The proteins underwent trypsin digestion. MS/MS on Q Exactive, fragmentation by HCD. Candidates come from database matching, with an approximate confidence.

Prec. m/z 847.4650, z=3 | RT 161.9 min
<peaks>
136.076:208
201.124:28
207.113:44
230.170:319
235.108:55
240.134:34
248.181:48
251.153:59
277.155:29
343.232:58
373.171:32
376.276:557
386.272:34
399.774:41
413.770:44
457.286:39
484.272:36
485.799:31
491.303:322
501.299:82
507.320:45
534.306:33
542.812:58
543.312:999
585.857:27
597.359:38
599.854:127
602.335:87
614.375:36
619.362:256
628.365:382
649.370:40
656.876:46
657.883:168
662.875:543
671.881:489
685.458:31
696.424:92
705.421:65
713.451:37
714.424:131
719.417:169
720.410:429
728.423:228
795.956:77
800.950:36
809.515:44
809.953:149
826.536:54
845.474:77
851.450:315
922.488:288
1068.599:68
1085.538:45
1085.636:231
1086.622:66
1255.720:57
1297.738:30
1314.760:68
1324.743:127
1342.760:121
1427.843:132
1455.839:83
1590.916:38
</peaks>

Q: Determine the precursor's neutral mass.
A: 2539.373 Da = 3 × (m/z − 1.00728).

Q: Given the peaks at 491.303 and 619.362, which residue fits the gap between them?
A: The gap comes to 128.059. The residue that fits is glutamine (Q), residue mass 128.059.

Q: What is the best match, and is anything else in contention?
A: (tmt)-RDLVLSGDLGSLYAMTQDK(tmt)
Confidence: 99%

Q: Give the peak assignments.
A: b8++ at 543.312; y1 at 376.276; b11-H2O++ at 662.875; b11++ at 671.881; y4 at 720.410; b10++ at 628.365; y2 at 491.303; cleaved tag at 230.170; y5 at 851.450; y6 at 922.488; y3 at 619.362; b12++ at 728.423; imm. Y at 136.076; b12-H2O++ at 719.417; b13++ at 809.953; a12 at 1427.843; b9++ at 599.854; b11-H2O at 1324.743; b11 at 1342.760; b4-NH3 at 696.424; y3-NH3 at 602.335; b12 at 1455.839; b2 at 501.299; b14++ at 845.474; a11 at 1314.760; b8-NH3 at 1068.599; b2++ at 251.153; b10 at 1255.720; int YA at 235.108; b5 at 826.536; int YA-CO at 207.113; b5-NH3 at 809.515; b5++ at 413.770; b6++ at 457.286; b3-NH3 at 597.359; b4 at 713.451; b2-NH3 at 484.272; b13-H2O++ at 800.950; b1 at 386.272; b8-H2O++ at 534.306; int LSGD at 373.171; b7++ at 485.799; a4 at 685.458; int LY at 277.155; int LS at 201.124

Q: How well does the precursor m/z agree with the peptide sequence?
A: Calculated m/z: 847.4647; error: +0.4 ppm.